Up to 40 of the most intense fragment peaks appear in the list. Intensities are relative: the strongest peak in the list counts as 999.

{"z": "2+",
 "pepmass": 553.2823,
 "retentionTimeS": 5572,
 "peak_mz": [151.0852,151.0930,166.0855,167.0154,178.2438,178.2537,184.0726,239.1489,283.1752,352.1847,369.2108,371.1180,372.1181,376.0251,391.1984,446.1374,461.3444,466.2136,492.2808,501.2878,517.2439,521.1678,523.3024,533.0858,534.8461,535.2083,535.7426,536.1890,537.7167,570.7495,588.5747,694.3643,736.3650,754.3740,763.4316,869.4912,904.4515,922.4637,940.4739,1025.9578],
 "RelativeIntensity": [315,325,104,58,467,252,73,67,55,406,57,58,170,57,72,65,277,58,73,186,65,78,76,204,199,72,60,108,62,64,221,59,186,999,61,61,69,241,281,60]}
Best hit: NYIYSISVF (0.90)
Mods: none
Elemental formula: C54H76N10O15
Calculated mass: 1104.5492 Da
Matched intensity: 36%
Bond coverage: 3 of 8
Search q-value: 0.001
Source protein: Phospholipase A-2-activating protein (PLAA, Q9Y263)
Interpreted peaks:
ion	m/z
y1 +F	166.0855
y3 +SV	352.1847
b3 +NYI	391.1984
b6 +YSI	754.3740
b8 +SV	940.4739
b6-H2O	736.3650
b8-H2O	922.4637

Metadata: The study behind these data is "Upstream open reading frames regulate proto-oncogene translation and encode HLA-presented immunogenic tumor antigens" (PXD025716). The sample was taken from Homo sapiens. Conditions of this sample: material: CD34-enriched hematopoietic progenitor cells from mobilized blood; clinical group: benign (no hematological malignancy); extract: HLA class I peptides (W6/32 immunoaffinity); method: nano-LC-MS/MS, Orbitrap Fusion Lumos, CID, positive. Protease: none. The spectra were recorded with CID fragmentation.